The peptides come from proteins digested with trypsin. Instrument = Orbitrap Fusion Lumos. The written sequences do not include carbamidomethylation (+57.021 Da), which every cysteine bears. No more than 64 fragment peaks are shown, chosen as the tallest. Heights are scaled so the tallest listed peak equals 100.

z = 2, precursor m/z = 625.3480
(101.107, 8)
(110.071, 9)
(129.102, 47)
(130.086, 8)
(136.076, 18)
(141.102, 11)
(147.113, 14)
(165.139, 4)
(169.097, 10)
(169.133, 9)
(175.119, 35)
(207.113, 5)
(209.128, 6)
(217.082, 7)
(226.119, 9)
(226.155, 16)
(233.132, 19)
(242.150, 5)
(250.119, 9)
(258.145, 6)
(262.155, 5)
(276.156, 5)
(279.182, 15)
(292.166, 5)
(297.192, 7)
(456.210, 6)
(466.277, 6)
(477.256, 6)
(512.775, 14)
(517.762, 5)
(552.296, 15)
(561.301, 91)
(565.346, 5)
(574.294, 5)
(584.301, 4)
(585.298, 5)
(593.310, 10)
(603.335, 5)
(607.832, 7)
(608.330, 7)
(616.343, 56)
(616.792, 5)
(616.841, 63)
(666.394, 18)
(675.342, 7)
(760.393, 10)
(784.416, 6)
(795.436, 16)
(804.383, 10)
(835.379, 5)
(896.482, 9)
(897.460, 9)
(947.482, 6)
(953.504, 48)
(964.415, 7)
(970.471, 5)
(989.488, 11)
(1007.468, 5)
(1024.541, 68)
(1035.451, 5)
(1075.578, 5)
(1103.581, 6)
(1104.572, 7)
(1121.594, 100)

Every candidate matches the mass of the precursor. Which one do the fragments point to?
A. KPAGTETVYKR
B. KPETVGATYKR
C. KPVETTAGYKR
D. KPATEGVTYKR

A: KPAGTETVYKR.

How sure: confident, 99%
Annotated peaks: 175.119 [y1] | 466.277 [y3] | 565.346 [y4] | 666.394 [y5] | 795.436 [y6] | 896.482 [y7] | 953.504 [y8] | 477.256 [y8^2+] | 1024.541 [y9] | 512.775 [y9^2+] | 1121.594 [y10] | 561.301 [y10^2+] | 226.155 [b2] | 297.192 [b3] | 584.301 [b6] | 784.416 [b8] | 947.482 [b9] | 1075.578 [b10] | 1103.581 [y10-H2O] | 1104.572 [y10-NH3] | 552.296 [y10-H2O^2+] | 209.128 [b2-NH3] | 279.182 [b3-H2O] | 101.107 [a1] | 616.343 [p-H2O^2+] | 616.841 [p-NH3^2+] | 141.102 [int(PA-CO)] | 169.097 [int(PA)] | 226.119 [int(PAG)] | 292.166 [int(YK)] | 456.210 [int(PAGTE)] | 136.076 [imm(Y)]